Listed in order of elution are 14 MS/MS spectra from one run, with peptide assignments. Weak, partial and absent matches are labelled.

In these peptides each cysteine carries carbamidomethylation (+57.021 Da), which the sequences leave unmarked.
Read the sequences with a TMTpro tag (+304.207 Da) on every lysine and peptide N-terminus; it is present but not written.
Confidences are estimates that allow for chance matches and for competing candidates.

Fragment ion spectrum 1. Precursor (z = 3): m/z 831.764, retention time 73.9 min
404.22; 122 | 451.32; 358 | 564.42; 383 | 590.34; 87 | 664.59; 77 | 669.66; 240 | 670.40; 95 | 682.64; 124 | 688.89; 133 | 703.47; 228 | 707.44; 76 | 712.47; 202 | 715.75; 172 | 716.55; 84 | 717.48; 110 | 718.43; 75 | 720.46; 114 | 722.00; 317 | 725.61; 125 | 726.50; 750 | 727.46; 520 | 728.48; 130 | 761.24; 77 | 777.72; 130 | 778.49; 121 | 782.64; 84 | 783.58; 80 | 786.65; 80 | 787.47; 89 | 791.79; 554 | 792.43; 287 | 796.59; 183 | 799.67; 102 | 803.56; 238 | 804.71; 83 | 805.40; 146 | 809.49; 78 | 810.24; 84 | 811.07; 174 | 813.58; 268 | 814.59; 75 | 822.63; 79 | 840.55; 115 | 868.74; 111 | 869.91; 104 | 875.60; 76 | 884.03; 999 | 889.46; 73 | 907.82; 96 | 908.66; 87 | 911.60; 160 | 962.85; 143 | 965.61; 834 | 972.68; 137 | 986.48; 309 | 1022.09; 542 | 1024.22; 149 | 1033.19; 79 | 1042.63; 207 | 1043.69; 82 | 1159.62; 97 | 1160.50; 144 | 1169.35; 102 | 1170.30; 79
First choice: TECNHYN(+0.98)NIMALYLK (prob. 40%); TECN(+0.98)HYNNIMALYLK (prob. 30%); TECNHYNN(+0.98)IMALYLK (prob. 25%)
Same sequence; the site is what is uncertain.
Neutral mass: 2492.270 Da
Ion assignments for the leading candidate: 451.32 -> y1, 564.42 -> y2, 717.48 -> b9-H2O^2, 726.50 -> b9^2, 727.46 -> y3, 728.48 -> y3 13C, 791.79 -> b10^2, 809.49 -> b4, 822.63 -> y4-H2O, 840.55 -> y4, 884.03 -> b12^2, 911.60 -> y5, 965.61 -> b13^2, 1022.09 -> b14^2, 1042.63 -> y6, 1043.69 -> y6 13C

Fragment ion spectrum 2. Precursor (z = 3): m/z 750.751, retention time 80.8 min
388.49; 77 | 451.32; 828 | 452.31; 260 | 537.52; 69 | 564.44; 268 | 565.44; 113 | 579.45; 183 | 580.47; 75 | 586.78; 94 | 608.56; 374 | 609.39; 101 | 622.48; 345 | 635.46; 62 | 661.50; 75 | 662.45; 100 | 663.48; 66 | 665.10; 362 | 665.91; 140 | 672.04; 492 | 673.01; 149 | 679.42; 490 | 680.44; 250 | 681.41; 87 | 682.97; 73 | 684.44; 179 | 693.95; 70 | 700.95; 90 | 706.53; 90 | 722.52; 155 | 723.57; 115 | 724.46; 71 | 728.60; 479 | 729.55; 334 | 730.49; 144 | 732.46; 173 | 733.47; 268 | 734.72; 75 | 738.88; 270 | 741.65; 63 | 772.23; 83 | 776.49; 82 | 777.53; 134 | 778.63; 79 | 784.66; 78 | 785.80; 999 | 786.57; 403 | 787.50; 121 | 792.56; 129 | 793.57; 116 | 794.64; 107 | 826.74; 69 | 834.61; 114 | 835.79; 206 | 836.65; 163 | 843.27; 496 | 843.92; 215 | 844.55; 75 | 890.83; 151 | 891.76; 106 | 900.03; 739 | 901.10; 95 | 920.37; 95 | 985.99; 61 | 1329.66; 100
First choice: TDLEM(+15.99)YVAVLNTQK as its M+1 isotope (prob. 90%)
Calculated monoisotopic mass: 2248.2270 Da
Backbone bonds with an ion: 7 of 13
Neutral mass: 2249.231 Da (M+1 peak)
Ion assignments: 451.32 -> y1, 452.31 -> y1 13C, 579.45 -> y2, 580.47 -> y2 13C, 586.78 -> b7^2, 622.48 -> b8^2, 661.50 -> y9-H2O^2, 662.45 -> y3-H2O, 672.04 -> b9^2, 728.60 -> b10^2, 776.49 -> y4-H2O or b11-H2O^2, 777.53 -> y4-NH3, 778.63 -> y4-NH3 13C, 785.80 -> b11^2, 900.03 -> b13^2

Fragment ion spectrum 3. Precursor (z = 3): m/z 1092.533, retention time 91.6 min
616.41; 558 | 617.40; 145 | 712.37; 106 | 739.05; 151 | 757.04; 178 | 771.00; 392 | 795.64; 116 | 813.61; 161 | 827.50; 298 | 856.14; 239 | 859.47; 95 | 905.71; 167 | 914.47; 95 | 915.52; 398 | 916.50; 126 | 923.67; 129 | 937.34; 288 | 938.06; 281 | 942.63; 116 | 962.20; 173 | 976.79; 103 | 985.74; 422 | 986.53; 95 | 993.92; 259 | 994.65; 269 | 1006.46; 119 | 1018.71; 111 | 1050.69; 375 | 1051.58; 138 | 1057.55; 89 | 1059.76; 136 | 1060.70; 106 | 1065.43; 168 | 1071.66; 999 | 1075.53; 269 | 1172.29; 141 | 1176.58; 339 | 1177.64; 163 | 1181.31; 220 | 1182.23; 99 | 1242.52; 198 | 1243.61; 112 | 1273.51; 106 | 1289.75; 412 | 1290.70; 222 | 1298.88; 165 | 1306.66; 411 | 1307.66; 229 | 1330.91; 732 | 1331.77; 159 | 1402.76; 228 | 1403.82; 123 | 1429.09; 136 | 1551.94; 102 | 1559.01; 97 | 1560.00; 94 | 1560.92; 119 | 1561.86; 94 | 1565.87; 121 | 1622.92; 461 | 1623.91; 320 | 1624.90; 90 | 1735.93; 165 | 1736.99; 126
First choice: DYEFM(+15.99)WNPHLGYILTCPSN(+0.98)LGTGLR (prob. 98%)
Calculated monoisotopic mass: 3274.5752 Da
Backbone bonds with an ion: 13 of 24
Neutral mass: 3274.577 Da
Ion assignments: 616.41 -> y6, 617.40 -> y6 13C, 712.37 -> b3, 771.00 -> b9^2, 827.50 -> b10^2, 859.47 -> b4, 915.52 -> y9, 916.50 -> y9 13C, 937.34 -> y17^2 or b12^2, 985.74 -> y18^2, 993.92 -> b13^2, 1006.46 -> b5, 1050.69 -> b14^2, 1057.55 -> y10-H2O, 1075.53 -> y10, 1172.29 -> b16-H2O^2, 1176.58 -> y11, 1177.64 -> y11 13C, 1181.31 -> b16^2, 1289.75 -> y12, 1290.70 -> y12 13C, 1306.66 -> b7, 1307.66 -> b7 13C, 1330.91 -> b19^2, 1402.76 -> y13, 1403.82 -> y13 13C, 1565.87 -> y14, 1622.92 -> y15, 1623.91 -> y15 13C, 1735.93 -> y16, 1736.99 -> y16 13C

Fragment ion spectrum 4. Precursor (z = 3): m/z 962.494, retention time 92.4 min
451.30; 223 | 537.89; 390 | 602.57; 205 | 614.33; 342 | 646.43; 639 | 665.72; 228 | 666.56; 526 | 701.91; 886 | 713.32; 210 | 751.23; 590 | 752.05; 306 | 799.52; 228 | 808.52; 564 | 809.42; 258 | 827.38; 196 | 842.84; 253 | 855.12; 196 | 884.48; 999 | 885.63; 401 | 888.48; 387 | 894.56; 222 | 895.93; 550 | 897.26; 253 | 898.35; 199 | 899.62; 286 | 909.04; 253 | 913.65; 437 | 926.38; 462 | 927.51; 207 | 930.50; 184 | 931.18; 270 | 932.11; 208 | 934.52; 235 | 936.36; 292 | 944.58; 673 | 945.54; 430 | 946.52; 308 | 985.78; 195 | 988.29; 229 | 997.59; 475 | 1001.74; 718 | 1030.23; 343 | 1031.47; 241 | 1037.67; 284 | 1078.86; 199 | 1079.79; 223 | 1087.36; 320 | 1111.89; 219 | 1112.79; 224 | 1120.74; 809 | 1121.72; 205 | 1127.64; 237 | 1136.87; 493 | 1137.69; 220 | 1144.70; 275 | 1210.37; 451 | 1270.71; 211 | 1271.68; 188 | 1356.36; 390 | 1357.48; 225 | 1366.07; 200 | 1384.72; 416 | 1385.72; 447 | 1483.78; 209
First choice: LIN(+0.98)YHQEQAVNCLLGNVFYER (prob. 95%)
Calculated monoisotopic mass: 2884.4503 Da
Backbone bonds with an ion: 15 of 20
Neutral mass: 2884.460 Da
Ion assignments: 537.89 -> b6^2, 602.57 -> b7^2, 614.33 -> y4, 646.43 -> b3, 666.56 -> b8^2, 701.91 -> b9^2, 713.32 -> y5, 799.52 -> b11-H2O^2, 808.52 -> b11^2, 827.38 -> y6, 884.48 -> y7, 885.63 -> y7 13C, 888.48 -> b12^2, 997.59 -> y8, 1001.74 -> b14^2, 1030.23 -> b15^2, 1087.36 -> b16^2, 1120.74 -> y18^2, 1127.64 -> b17-H2O^2, 1136.87 -> b17^2, 1210.37 -> b18^2, 1270.71 -> y10, 1271.68 -> y10 13C, 1356.36 -> b20^2, 1384.72 -> y11, 1385.72 -> b9-NH3, 1483.78 -> y12

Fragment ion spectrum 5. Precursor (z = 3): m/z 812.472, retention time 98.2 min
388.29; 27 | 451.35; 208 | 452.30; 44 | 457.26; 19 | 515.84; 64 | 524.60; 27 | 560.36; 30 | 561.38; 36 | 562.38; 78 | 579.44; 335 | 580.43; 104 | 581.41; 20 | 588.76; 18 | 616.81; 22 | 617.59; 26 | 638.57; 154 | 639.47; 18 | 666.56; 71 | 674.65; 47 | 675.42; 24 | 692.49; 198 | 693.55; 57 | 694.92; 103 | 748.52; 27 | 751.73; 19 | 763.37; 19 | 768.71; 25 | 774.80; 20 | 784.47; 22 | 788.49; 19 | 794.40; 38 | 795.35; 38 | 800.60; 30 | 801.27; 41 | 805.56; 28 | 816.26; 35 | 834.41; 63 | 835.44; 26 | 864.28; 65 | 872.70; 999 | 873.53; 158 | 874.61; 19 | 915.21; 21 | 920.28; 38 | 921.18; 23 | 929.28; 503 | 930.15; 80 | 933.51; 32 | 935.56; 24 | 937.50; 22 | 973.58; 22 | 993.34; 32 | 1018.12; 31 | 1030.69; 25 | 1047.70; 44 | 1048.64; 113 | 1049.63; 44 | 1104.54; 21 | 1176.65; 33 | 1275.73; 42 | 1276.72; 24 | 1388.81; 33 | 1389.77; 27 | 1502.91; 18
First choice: EN(+0.98)DAVTIQVLNQLIQK (prob. 90%)
Calculated monoisotopic mass: 2434.3928 Da
Backbone bonds with an ion: 10 of 15
Neutral mass: 2434.394 Da
Ion assignments: 451.35 -> y1, 452.30 -> y1 13C, 561.38 -> y2-H2O, 562.38 -> y2-NH3, 579.44 -> y2, 580.43 -> y2 13C, 638.57 -> b9^2, 692.49 -> y3, 693.55 -> y3 13C, 694.92 -> b10^2 or y9^2, 805.56 -> y4, 834.41 -> b5, 835.44 -> b5 13C, 872.70 -> b13^2, 929.28 -> b14^2, 933.51 -> y5, 1047.70 -> y6, 1048.64 -> b7, 1049.63 -> b7 13C, 1176.65 -> b8, 1275.73 -> b9, 1276.72 -> b9 13C, 1388.81 -> b10, 1389.77 -> b10 13C, 1502.91 -> b11

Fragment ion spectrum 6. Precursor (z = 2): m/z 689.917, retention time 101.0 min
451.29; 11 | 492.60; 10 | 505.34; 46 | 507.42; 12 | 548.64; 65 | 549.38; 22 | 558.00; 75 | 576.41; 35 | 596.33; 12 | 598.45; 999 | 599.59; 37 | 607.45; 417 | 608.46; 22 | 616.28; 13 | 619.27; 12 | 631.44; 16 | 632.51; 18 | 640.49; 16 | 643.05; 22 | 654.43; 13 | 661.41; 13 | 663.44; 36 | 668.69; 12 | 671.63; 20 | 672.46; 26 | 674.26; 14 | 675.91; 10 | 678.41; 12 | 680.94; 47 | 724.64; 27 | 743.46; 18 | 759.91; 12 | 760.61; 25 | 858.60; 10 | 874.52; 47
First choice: unassigned
Neutral mass: 1377.819 Da

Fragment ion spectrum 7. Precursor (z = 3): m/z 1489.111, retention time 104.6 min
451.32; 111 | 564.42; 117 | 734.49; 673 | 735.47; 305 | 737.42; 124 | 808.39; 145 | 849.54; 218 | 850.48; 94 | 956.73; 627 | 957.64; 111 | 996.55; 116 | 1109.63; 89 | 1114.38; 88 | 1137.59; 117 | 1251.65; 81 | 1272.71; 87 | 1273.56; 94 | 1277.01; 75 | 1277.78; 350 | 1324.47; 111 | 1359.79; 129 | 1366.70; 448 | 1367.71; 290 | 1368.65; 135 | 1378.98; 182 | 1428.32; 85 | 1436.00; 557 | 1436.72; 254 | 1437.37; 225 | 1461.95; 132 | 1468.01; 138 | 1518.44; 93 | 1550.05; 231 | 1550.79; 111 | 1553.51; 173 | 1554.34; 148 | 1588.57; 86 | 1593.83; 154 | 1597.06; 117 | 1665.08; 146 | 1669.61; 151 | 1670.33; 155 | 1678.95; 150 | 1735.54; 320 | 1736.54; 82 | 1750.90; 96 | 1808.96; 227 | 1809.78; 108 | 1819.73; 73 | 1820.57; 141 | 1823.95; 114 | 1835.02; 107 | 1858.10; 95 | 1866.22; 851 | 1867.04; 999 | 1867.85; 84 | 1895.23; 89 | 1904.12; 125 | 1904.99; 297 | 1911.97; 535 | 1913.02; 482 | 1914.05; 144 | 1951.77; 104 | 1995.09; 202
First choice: GDFLASLENDIKPAFGTNQEDYASYIM(+15.99)N(+0.98)GIIK as its M+1 isotope (prob. 90%)
Calculated monoisotopic mass: 4463.3028 Da
Backbone bonds with an ion: 17 of 31
Neutral mass: 4464.311 Da (M+1 peak)
Ion assignments: 451.32 -> y1, 564.42 -> y2, 734.49 -> y4, 735.47 -> y4 13C, 737.42 -> b4, 808.39 -> b5, 849.54 -> y5, 850.48 -> y5 13C, 956.73 -> b12^2, 996.55 -> y6, 1109.63 -> y7, 1114.38 -> b15^2, 1137.59 -> b8, 1251.65 -> b9, 1272.71 -> y8, 1277.01 -> y20^2, 1359.79 -> y9, 1366.70 -> b10, 1367.71 -> b10 13C, 1378.98 -> b20^2, 1436.00 -> b21^2, 1550.05 -> y22^2, 1553.51 -> b23^2, 1593.83 -> y11, 1597.06 -> b24^2, 1866.22 -> b28^2, 1911.97 -> b12, 1913.02 -> b12 13C

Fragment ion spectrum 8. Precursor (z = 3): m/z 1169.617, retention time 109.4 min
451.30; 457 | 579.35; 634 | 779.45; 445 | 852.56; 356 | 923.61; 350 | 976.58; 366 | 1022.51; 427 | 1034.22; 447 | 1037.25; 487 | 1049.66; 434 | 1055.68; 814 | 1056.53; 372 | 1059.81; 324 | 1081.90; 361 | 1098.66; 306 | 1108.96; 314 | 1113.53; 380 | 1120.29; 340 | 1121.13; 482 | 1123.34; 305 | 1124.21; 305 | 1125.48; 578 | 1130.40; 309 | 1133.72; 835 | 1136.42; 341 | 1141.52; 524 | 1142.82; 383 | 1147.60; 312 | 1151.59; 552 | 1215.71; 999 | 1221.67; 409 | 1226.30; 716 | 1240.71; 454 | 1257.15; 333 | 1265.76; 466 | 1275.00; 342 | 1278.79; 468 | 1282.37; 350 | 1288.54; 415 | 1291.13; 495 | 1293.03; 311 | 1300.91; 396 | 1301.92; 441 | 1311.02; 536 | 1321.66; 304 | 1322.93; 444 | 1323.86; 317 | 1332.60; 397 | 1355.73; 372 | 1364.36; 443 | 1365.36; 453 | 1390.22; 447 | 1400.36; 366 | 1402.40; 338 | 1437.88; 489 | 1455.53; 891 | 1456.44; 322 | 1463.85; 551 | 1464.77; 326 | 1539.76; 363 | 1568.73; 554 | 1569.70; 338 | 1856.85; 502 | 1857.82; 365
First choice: SPLM(+15.99)SEFQSQISSNPELAAIFESIQK as its M+1 isotope (prob. 30%); SPLM(+15.99)SEFQSQISSN(+0.98)PELAAIFESIQK (prob. 5%); SPLM(+15.99)SEFQSQ(+0.98)ISSNPELAAIFESIQK (prob. 5%)
Neutral mass: 3505.829 Da (M+1 peak)
Ion assignments for the leading candidate: 451.30 -> y1, 579.35 -> y2, 779.45 -> y4, 1055.68 -> y6, 1056.53 -> y6 13C, 1098.66 -> b17^2, 1133.72 -> y18^2, 1226.30 -> b20^2, 1240.71 -> b8, 1364.36 -> b22^2, 1568.73 -> b11, 1569.70 -> b11 13C, 1856.85 -> b14, 1857.82 -> b14 13C

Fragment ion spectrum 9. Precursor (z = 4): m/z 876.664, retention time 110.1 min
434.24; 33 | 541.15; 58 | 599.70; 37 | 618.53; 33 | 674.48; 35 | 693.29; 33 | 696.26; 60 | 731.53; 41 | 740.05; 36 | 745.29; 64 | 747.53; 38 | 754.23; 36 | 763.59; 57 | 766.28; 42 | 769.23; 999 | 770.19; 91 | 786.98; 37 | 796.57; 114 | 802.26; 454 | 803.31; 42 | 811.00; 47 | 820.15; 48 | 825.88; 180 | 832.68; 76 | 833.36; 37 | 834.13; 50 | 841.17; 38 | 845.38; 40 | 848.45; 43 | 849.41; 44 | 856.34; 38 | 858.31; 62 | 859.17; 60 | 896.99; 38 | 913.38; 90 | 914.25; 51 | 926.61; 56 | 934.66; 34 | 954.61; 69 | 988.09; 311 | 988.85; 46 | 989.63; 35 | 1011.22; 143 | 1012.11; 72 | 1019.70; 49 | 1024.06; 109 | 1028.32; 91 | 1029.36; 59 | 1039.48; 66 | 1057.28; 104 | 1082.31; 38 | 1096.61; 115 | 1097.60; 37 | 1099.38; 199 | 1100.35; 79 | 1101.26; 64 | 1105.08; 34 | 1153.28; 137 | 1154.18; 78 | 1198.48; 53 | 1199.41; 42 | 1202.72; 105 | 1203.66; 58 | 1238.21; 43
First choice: GM(+15.99)EQFPHLAFWQDLGNLVADGCDFVCR as its M+1 isotope (prob. 98%)
Calculated monoisotopic mass: 3501.6229 Da
Backbone bonds with an ion: 11 of 26
Neutral mass: 3502.627 Da (M+1 peak)
Ion assignments: 434.24 -> y3, 696.26 -> y5, 766.28 -> b4, 856.34 -> y6, 913.38 -> b5 or y7, 954.61 -> b13^2, 1011.22 -> b14^2, 1028.32 -> y8, 1029.36 -> y8 13C, 1039.48 -> b15^2, 1082.31 -> y9-NH3, 1096.61 -> b16^2, 1099.38 -> y9, 1100.35 -> y9 13C, 1153.28 -> b17^2, 1198.48 -> y10, 1199.41 -> y10 13C, 1202.72 -> b18^2

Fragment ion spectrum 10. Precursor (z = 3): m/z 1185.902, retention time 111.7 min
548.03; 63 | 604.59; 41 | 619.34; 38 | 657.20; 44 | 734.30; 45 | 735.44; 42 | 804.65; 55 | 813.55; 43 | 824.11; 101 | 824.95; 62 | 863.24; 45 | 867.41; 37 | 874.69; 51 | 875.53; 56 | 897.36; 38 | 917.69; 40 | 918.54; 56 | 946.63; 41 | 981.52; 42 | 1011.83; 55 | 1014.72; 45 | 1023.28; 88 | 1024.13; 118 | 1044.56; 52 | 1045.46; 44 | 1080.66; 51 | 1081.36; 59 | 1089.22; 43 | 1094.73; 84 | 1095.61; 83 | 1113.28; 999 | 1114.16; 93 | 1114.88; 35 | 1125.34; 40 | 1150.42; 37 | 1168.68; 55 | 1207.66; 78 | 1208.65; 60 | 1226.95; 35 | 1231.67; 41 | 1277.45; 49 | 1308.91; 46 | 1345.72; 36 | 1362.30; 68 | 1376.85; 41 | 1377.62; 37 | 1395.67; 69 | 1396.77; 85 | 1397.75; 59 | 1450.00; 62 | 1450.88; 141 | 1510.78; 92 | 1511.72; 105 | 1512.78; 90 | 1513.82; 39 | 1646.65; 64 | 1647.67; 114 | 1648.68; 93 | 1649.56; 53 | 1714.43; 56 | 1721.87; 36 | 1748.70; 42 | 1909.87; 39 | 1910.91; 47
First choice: TAGYGINILGMDPLSTPFDNEFYN(+0.98)GLCNR as its M+1 isotope (prob. 70%)
Neutral mass: 3554.684 Da (M+1 peak)
Ion assignments: 619.34 -> y5, 734.30 -> y6, 824.11 -> y13^2, 867.41 -> b6, 897.36 -> y7, 981.52 -> b7, 1023.28 -> y17^2, 1044.56 -> y8, 1045.46 -> y8 13C, 1080.66 -> y18^2, 1094.73 -> b8, 1207.66 -> b9, 1208.65 -> b9 13C, 1395.67 -> b11, 1510.78 -> b12, 1646.65 -> y13

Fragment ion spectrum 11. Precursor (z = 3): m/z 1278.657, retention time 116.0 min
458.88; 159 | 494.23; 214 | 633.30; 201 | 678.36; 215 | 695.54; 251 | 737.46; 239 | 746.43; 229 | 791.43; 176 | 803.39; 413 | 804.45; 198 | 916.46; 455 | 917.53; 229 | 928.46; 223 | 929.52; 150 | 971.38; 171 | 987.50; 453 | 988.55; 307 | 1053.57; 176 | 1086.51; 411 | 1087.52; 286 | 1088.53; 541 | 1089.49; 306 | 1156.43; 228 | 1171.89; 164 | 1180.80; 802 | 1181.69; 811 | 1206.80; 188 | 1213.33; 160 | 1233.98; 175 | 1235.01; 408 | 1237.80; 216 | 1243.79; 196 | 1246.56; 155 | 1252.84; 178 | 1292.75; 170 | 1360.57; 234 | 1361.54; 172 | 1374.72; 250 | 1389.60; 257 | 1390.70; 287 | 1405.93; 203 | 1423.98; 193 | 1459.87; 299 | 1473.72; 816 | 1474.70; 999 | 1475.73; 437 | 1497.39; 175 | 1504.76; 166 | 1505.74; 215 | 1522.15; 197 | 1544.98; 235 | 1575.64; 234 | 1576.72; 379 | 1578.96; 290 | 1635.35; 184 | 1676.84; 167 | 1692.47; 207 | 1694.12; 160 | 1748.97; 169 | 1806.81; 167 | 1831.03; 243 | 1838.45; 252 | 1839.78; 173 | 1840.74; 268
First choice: not identified
Neutral mass: 3832.949 Da

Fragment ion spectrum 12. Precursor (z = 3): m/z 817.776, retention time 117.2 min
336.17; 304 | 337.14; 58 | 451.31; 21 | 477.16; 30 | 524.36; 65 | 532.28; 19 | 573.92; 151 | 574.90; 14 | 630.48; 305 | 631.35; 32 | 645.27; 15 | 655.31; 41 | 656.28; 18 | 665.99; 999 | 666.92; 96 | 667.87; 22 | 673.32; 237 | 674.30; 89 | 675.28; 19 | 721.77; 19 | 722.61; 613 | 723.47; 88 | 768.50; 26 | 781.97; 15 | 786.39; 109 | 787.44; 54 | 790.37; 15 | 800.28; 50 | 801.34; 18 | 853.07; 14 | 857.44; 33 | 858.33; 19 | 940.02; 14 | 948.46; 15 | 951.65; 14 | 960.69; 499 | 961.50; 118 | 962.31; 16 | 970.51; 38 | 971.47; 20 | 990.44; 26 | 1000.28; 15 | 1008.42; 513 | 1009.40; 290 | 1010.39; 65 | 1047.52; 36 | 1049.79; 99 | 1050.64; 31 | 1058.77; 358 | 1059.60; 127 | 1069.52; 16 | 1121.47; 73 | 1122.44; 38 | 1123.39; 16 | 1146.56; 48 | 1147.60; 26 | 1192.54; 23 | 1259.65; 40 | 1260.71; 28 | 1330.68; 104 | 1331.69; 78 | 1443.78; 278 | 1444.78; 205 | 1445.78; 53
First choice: WIDTQVVLALPYDTPVPGY (prob. 90%)
Calculated monoisotopic mass: 2450.3058 Da
Backbone bonds with an ion: 8 of 18
Neutral mass: 2450.306 Da
Ion assignments: 336.17 -> y3, 573.92 -> b7^2, 630.48 -> b8^2, 665.99 -> b9^2, 722.61 -> b10^2, 948.46 -> b5, 960.69 -> b14^2, 990.44 -> y9-H2O, 1008.42 -> y9, 1009.40 -> y9 13C, 1047.52 -> b6, 1049.79 -> b16-H2O^2, 1058.77 -> b16^2, 1121.47 -> y10, 1122.44 -> y10 13C, 1146.56 -> b7, 1147.60 -> b7 13C, 1192.54 -> y11, 1259.65 -> b8, 1260.71 -> b8 13C, 1330.68 -> b9, 1331.69 -> b9 13C, 1443.78 -> b10, 1444.78 -> b10 13C

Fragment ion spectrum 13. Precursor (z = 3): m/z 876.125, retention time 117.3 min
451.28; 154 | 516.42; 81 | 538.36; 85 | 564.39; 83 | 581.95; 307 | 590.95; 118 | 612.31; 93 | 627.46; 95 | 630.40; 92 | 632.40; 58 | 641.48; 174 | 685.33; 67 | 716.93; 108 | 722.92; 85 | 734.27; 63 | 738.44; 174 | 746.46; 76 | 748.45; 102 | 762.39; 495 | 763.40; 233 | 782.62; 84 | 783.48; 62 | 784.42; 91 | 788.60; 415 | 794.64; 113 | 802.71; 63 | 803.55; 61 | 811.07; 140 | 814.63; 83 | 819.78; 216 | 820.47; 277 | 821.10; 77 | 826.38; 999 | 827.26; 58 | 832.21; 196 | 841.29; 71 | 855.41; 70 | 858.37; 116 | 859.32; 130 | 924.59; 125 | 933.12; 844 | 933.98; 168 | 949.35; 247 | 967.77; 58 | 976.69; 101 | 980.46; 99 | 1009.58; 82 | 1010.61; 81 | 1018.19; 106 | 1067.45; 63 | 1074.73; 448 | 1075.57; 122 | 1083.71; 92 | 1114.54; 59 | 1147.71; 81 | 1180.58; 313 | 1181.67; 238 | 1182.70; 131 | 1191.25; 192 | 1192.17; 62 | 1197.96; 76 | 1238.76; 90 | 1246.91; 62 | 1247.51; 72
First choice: DLSQMTSITQNDIISTLQSLN (prob. 90%)
Calculated monoisotopic mass: 2625.3492 Da
Backbone bonds with an ion: 11 of 20
Neutral mass: 2625.353 Da
Ion assignments: 748.45 -> b4, 762.39 -> y7, 763.40 -> y7 13C, 811.07 -> b12-H2O^2, 819.78 -> b12^2, 858.37 -> y8-NH3, 933.12 -> b14^2, 976.69 -> b15^2, 980.46 -> b6, 1018.19 -> b16-H2O^2, 1067.45 -> b7, 1074.73 -> b17-H2O^2, 1083.71 -> b17^2, 1147.71 -> b18^2, 1180.58 -> b8, 1181.67 -> b8 13C, 1191.25 -> b19^2, 1238.76 -> b20-H2O^2, 1247.51 -> b20^2

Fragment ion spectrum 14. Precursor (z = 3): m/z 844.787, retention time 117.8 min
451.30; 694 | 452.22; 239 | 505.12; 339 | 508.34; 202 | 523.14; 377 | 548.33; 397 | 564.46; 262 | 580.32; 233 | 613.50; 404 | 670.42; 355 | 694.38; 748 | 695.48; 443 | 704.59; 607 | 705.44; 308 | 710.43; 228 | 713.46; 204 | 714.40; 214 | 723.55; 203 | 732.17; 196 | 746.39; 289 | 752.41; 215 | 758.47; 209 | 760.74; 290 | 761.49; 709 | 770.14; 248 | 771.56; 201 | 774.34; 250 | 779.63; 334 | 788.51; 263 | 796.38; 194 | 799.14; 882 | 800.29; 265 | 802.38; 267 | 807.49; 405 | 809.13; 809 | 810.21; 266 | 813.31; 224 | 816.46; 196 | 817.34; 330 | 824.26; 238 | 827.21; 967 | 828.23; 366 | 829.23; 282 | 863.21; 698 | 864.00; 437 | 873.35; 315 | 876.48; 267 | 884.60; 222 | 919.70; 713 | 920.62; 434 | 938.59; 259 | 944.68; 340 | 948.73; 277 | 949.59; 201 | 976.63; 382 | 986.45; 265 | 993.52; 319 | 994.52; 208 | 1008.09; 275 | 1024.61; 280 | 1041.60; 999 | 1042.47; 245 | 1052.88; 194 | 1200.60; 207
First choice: FLQDCQELSLWINEK as its M+1 isotope (prob. 60%); FLQ(+0.98)DCQELSLWINEK (prob. 20%); FLQDCQ(+0.98)ELSLWINEK (prob. 5%)
Neutral mass: 2531.339 Da (M+1 peak)
Ion assignments for the leading candidate: 451.30 -> y1, 580.32 -> y2, 613.50 -> b7^2, 694.38 -> y3, 695.48 -> y3 13C, 713.46 -> b9^2, 770.14 -> b10^2, 807.49 -> y4, 863.21 -> b11^2, 919.70 -> b12^2, 976.63 -> b13^2, 993.52 -> y5, 994.52 -> y5 13C

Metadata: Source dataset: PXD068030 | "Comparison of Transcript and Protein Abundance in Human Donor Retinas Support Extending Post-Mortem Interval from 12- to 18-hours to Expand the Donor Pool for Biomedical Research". Organism: Homo sapiens. Conditions of this sample: material: retina (macular punch inferior to fovea); mixed in multiplex: post-mortem interval 12 h and 18 h, 7 donors; fraction: high pH fraction 30% acetonitrile. The sample was digested using trypsin. Which instrument and fragmentation? Orbitrap Eclipse and CID. Expect fragment mass errors of up to 0.5 m/z.